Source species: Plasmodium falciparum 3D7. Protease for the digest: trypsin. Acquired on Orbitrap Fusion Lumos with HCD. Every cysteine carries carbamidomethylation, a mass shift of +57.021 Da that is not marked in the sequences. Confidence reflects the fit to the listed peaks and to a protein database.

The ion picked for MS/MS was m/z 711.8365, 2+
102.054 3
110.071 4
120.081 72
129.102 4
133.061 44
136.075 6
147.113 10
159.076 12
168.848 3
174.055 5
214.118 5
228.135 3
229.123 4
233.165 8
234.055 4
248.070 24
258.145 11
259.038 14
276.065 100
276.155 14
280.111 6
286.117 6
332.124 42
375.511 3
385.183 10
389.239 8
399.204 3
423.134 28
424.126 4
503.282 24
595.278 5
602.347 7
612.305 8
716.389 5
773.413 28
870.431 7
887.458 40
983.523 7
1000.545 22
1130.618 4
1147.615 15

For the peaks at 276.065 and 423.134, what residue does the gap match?
The gap is 147.069, which matches phenylalanine (F), residue mass 147.068.

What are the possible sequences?
DCFLNGNVNIEK
Chance of being right: 99%

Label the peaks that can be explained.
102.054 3 Imm-E
110.071 4 ?
120.081 72 Imm-F
129.102 4 y1-H2O+
133.061 44 ?
136.075 6 ?
147.113 10 y1+
159.076 12 ?
168.848 3 ?
174.055 5 ?
214.118 5 int. NV
228.135 3 int. LN
229.123 4 ?
233.165 8 ?
234.055 4 ?
248.070 24 a2+
258.145 11 y2-H2O+
259.038 14 ?
276.065 100 b2+
276.155 14 y2+
280.111 6 ?
286.117 6 ?
332.124 42 ?
375.511 3 ?
385.183 10 int. NGNV
389.239 8 y3+
399.204 3 ?
423.134 28 b3+
424.126 4 ?
503.282 24 y4+
595.278 5 ?
602.347 7 y5+
612.305 8 ?
716.389 5 y6+
773.413 28 y7+
870.431 7 y8-NH3+
887.458 40 y8+
983.523 7 y9-NH3+
1000.545 22 y9+
1130.618 4 ?
1147.615 15 y10+

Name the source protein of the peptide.
Serine-repeat antigen protein 6 (SERA6, Q9TY96), residues 322 to 333.

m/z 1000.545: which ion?
m/z 1000.545 is y9+: the last 9 residues (LNGNVNIEK), charge 1+.

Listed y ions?
y1, y2, y3, y4, y5, y6, y7, y8, y9 and y10.

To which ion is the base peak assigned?
m/z 276.065 represents b2+, namely the first 2 residues (DC), charge 1+.